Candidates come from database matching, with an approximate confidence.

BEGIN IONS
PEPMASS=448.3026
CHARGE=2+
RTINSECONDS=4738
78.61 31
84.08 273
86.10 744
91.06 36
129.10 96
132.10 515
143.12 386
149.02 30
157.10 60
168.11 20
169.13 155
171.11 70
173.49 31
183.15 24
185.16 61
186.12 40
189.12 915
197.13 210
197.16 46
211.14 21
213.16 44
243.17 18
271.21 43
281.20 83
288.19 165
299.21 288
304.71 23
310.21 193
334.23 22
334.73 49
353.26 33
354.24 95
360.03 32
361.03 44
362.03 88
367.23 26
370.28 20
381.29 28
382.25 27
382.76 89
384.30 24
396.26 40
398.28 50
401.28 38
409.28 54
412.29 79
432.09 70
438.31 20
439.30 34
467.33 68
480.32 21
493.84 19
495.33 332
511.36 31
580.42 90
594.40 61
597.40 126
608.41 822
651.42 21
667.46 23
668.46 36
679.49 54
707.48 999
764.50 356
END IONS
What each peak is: y1 at 132.10, y2 at 189.12, y3 at 288.19, y4 at 401.28, y6 at 597.40, b2 at 186.12, b3 at 299.21, b4 at 396.26, b5 at 495.33, b6 at 608.41, b6++ at 304.71, b7 at 707.48, b7++ at 354.24, b8 at 764.50, b8++ at 382.76, y2-H2O at 171.11, b2-H2O at 168.11, b3-H2O at 281.20, a3 at 271.21, a5 at 467.33, a6 at 580.42, a7 at 679.49, precursor-H2O++ at 439.30, internal-VG-CO at 129.10, internal-VG at 157.10, internal-PV-CO at 169.13, internal-IP-CO at 183.15, internal-VL-CO at 185.16, internal-PV at 197.13, internal-IP at 211.14, internal-VL at 213.16, internal-IPV at 310.21, internal-GIPV at 367.23, internal-PVLV at 409.28, imm. K-NH3 at 84.08, imm. L/I at 86.10
Top hit: KGIPVLVGL
Estimated probability: 99%
Molecular formula: C43H78N10O10
Error: +0.5 ppm
Bond coverage: 7 of 8
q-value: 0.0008

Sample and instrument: Source species: Homo sapiens. No digest: the peptides were measured without adding a protease. Instrument: Orbitrap Fusion; fragmentation: HCD.